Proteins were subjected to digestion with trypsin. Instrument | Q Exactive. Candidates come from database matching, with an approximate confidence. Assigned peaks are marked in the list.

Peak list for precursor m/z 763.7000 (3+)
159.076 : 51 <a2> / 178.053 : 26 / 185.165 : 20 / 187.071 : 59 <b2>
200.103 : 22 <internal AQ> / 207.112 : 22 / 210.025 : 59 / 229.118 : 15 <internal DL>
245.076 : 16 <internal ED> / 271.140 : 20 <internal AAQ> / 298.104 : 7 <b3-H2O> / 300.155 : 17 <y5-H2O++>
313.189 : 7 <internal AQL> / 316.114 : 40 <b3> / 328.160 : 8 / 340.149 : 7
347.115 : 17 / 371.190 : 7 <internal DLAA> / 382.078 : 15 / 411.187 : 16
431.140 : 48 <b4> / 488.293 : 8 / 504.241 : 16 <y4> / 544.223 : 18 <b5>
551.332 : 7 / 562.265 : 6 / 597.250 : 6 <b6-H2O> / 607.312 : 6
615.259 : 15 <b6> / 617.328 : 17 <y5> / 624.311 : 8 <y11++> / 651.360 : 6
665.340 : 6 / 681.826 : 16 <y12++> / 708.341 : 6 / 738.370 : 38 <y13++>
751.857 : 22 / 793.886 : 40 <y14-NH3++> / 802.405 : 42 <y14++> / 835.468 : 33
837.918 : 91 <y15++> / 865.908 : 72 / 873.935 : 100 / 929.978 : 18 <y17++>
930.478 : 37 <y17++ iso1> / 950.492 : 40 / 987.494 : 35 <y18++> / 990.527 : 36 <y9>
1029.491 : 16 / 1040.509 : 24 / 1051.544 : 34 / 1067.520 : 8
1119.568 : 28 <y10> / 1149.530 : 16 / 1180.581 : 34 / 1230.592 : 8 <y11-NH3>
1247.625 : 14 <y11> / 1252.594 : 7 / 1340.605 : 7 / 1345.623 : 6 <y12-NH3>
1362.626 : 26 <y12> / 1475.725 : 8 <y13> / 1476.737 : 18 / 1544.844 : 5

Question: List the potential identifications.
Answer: DAEDLAAQLDQETSGKLNNEK
Chance of being right: 0.99

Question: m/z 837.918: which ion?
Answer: The signal at m/z 837.918 is annotated y15++: the last 15 residues (AQLDQETSGKLNNEK), charge 2+.